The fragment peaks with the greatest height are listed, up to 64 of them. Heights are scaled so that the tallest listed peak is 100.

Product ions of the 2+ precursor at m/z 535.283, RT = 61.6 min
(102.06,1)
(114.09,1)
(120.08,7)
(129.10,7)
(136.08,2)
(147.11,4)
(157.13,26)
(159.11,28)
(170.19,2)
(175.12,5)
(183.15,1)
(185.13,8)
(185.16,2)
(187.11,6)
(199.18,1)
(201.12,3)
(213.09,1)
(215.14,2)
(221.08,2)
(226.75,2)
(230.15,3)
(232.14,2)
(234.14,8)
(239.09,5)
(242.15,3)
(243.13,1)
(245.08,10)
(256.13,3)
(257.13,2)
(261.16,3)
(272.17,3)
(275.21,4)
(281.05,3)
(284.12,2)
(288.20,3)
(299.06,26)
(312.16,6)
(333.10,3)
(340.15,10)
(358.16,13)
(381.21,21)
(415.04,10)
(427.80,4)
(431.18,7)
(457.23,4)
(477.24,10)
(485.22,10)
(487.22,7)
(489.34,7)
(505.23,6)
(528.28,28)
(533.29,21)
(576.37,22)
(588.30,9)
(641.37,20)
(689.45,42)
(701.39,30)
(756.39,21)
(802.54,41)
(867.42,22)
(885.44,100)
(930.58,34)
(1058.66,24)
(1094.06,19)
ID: AIEDLFFSK
P(correct): 99%
PTMs: none
Chemical formula: C51H76N10O15
Explained intensity: 41%
Bond coverage: 7 of 8
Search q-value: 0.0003
Protein match: Uncharacterized protein (CHLRE_02g119550v5, A0A2K3E3K1)
Location: 18-26
Protein's organism: Chlamydomonas reinhardtii
Observed mass: 1068.551 Da
Order not fixed by the main ion series: A1-I2
Peak identities: 147.11 y1 +K; 234.14 y2 +S; 381.21 y3 +F; 528.28 y4 +F; 641.37 y5 +L; 756.39 y6 +D; 885.44 y7 +E; 185.13 b2 +AI; 129.10 y1-H2O; 256.13 y4-NH3++; 867.42 y7-H2O; 157.13 a2; 340.15 int. IED-H2O; 358.16 int. IED; 505.23 int. EDLF; 102.06 Imm-E; 120.08 Imm-F

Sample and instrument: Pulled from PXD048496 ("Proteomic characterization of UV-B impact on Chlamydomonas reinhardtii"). This sample is of Chlamydomonas reinhardtii origin. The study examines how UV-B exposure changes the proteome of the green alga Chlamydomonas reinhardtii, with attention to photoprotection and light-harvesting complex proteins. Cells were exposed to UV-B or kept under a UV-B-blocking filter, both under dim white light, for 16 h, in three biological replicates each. Recorded for this sample: material: cells, membrane-enriched pellet; treatment: control (UV-B blocked); time: 16 h; medium: High Salt Medium. Proteins were digested with trypsin. Data were collected on Q Exactive HF.